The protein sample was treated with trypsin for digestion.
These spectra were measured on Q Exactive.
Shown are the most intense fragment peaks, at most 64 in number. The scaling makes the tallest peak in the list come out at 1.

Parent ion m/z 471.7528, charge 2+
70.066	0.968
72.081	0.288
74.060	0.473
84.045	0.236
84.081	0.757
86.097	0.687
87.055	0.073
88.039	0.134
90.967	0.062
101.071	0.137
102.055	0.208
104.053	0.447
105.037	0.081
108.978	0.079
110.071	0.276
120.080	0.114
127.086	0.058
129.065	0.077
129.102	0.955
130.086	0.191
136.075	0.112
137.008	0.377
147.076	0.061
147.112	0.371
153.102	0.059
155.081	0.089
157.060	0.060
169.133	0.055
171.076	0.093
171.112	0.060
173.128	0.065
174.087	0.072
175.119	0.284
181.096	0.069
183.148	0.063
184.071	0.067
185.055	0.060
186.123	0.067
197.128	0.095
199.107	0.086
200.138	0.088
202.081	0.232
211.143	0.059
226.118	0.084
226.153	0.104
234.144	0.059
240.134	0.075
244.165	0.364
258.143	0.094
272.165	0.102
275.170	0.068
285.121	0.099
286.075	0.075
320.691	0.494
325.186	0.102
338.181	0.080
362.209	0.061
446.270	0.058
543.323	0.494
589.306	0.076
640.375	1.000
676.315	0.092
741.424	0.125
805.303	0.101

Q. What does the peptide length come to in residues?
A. Number of residues: 9.

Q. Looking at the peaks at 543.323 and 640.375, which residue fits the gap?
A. The gap amounts to 97.052; the matching residue is proline (P) at residue mass 97.053.

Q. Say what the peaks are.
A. y1 +R (175.12), y4 +SLA (446.27), y5 +P (543.32), y5^2 (272.17), y6 +P (640.38), y6^2 (320.69), y7 +T (741.42), b2 +NS (202.08), y7-18^2 (362.21), b2-18 (184.07), b2-17 (185.06), b3-18 (285.12), a1 (87.06), a2 (174.09), imm P (70.07), imm T (74.06), imm L/I (86.10)

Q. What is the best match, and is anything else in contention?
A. NSTPPSLAR
Confidence: almost certain, 99%

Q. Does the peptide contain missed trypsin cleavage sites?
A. The peptide contains none.

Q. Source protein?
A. Zinc finger C2HC domain-containing protein 1A (ZC2HC1A, F7G6Q9, Macaca mulatta), residues 280 to 288.

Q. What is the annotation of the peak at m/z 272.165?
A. m/z 272.165 = y5^2; the last 5 residues (PSLAR), charge 2+.